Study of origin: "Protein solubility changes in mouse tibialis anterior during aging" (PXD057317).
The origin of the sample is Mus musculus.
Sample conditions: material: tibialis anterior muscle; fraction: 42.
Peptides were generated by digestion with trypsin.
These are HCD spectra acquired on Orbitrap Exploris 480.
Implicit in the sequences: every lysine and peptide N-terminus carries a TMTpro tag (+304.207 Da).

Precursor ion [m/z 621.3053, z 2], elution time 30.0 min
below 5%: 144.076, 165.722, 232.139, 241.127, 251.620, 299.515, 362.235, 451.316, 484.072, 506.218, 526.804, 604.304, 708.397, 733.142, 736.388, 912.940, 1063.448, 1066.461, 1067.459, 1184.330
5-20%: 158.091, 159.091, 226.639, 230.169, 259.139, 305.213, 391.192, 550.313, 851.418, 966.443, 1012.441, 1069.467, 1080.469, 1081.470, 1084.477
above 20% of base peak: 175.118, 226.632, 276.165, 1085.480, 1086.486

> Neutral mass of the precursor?
Neutral mass = 2 × (m/z − 1.00728) = 1240.596 Da.

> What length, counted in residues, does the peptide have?
The peptide is 8 residues long.

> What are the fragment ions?
175.12 → y1 +R
276.17 → y2 +T
391.19 → y3 +D
506.22 → y4 +D
362.24 → b1 +G
550.31 → b3 +TS
736.39 → b4 +W
851.42 → b5 +D
966.44 → b6 +D
158.09 → y1-17
259.14 → y2-17
708.40 → a4
159.09 → W immonium
305.21 → intact tag

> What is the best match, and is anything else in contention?
GTSWDDTR (confidence 99%)

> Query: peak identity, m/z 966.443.
Identity of m/z 966.443: b6 - the first 6 residues (GTSWDD), charge 1+.

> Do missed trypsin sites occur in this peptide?
Missed cleavages: none.